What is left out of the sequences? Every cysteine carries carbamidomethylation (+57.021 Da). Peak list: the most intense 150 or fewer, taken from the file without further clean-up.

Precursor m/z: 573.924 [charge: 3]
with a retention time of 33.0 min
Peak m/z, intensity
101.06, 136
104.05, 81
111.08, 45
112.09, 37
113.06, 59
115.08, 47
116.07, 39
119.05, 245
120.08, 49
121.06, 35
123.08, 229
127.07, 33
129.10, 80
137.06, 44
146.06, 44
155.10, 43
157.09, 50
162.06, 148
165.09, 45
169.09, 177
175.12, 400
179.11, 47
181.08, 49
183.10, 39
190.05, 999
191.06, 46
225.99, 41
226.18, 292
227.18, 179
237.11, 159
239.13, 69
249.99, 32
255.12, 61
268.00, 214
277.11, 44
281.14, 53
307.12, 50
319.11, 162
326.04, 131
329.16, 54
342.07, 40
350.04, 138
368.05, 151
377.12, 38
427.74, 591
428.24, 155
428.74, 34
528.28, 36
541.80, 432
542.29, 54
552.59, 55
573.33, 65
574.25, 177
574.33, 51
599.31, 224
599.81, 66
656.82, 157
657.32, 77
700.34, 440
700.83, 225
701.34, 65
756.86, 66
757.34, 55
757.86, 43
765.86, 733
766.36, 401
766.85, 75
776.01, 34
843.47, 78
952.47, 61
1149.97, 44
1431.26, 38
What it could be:
#1 (ac)-M(ox)MSDDIDWLRSHR (high)
PTMs: acetylation on the N-terminus and oxidation on M1
Molecular formula: C71H110N22O24S2
Theoretical neutral mass: 1718.7505 Da
Matched intensity: 55%
Cleavages seen: 7 of 12
From protein: A-kinase anchor protein 4 (AKAP4, Q5JQC9)
Protein positions: 9-21
Order not shown by the fragments: I6-D7, W8-H12
Fragment annotation:
104.05 M immonium
112.09 R-17 immonium
162.06 a1
175.12 y1
190.05 b1
191.06 b1 isotope
427.74 y6^2
428.24 y6^2 isotope
428.74 y6^2 2nd isotope
528.28 int IDWL
541.80 y8^2
552.59 p-64^3
599.31 y9^2
599.81 y9^2 isotope
656.82 y10^2
657.32 y10^2 isotope
700.34 y11^2
756.86 y12-18^2
757.34 y12-17^2
765.86 y12^2
766.36 y12^2 isotope
952.47 y7-17

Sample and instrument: Sample origin: Homo sapiens. Sample details: material: ejaculated spermatozoa. Tandem mass spectra were obtained by HCD.